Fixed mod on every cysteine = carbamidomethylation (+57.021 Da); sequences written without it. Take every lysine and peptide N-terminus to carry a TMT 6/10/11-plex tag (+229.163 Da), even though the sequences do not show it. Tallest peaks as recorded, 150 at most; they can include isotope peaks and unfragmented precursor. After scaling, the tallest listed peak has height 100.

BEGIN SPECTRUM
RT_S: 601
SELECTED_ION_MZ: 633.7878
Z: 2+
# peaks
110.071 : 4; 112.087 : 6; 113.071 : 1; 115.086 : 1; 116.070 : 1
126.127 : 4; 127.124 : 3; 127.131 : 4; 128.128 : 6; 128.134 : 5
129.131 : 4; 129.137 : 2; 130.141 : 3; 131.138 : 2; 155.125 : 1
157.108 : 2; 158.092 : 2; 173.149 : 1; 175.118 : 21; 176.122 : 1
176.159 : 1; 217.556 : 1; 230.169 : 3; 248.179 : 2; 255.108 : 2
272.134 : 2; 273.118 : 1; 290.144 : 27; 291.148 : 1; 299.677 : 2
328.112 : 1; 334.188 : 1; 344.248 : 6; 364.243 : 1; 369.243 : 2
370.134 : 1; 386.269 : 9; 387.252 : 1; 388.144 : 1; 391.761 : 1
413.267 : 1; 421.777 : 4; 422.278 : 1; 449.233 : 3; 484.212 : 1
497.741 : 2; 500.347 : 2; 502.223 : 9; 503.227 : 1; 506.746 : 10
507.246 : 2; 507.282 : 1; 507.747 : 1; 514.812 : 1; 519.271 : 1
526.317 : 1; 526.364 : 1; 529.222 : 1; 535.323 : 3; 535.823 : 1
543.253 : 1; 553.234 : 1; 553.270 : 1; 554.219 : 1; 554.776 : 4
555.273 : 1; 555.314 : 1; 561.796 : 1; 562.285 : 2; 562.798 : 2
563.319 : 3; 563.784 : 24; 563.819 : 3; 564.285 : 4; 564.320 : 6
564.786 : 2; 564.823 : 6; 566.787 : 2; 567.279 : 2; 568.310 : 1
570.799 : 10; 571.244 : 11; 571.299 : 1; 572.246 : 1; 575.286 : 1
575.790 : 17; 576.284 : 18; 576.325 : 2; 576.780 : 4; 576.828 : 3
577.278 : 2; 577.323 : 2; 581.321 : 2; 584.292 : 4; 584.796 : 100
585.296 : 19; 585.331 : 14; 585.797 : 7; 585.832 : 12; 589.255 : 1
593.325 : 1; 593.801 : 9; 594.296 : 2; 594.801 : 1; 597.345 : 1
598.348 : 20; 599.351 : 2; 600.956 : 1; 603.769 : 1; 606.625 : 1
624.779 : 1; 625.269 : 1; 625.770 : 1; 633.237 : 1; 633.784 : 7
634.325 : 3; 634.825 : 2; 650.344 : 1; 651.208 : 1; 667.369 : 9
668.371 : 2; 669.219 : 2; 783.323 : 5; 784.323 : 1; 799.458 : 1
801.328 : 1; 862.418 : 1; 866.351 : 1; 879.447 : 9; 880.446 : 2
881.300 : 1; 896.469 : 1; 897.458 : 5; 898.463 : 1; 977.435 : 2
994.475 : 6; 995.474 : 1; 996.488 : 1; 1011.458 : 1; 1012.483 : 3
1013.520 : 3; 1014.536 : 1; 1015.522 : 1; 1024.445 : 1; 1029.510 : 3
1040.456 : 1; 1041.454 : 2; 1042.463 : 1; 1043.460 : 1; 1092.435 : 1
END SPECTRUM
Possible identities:
  RPDS[Phospho]PDDR 0.99
Mods: phosphorylation on S4; Chemical formula: C45[13C]4H81N15[15N]O21P; Calculated mass: 1265.5604 Da; From protein: Zinc finger RNA-binding protein (zfr2, A0A8M2B8G8); Position in protein: 654-661
Fragment annotation: parent-H3PO4^2+ = 584.796 | y2 = 290.144 | y1 = 175.118 | b3 = 598.348 | parent-H3PO4^2+ M+1 = 585.296 | y5-H3PO4 = 571.244 | b1 = 386.269 | b4-H3PO4 = 667.369 | b6-H3PO4 = 879.447 | y4 = 502.223 | parent-H3PO4^2+ M+2 = 585.797 | parent^2+ = 633.784 | imm(R-NH3) = 112.087 | reporter = 128.128 | b7-H3PO4 = 994.475 | y7-H3PO4 = 783.323 | reporter = 128.134 | reporter = 126.127 | reporter = 127.131 | reporter = 129.131 | reporter = 127.124 | reporter = 130.141 | whole tag = 230.169 | reporter = 131.138 | b3-NH3 = 581.321 | b7-H3PO4^2+ = 497.741 | y1-H2O = 157.108 | reporter = 129.137 | b3 M+1 = 599.351 | y5 = 669.219 | y2-H2O = 272.134 | b4-H3PO4 M+1 = 668.371 | y1-NH3 = 158.092 | b6-H3PO4 M+1 = 880.446 | b7-H3PO4 M+1 = 995.474 | y5-H3PO4 M+1 = 572.246 | y4 M+1 = 503.227 | parent-NH3^2+ = 625.269 | y2 M+1 = 291.148 | y2-NH3 = 273.118 | b4-H3PO4^2+ = 334.188 | y4-H2O = 484.212 | y7-H3PO4 M+1 = 784.323 | int. PDD = 328.112 | y1 M+1 = 176.122 | parent-H2O^2+ = 624.779 | y7 = 881.300 | y5-H2O = 651.208 | y3-NH3 = 388.144 | parent-NH3^2+ M+1 = 625.770

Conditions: Species sampled: Danio rerio. Sample conditions: material: liver; extract: IMAC phosphopeptide enrichment; tmt mix: wild type and elovl6 knockout livers. The digestion used trypsin. Instrument: Q Exactive Plus (fragmentation by HCD).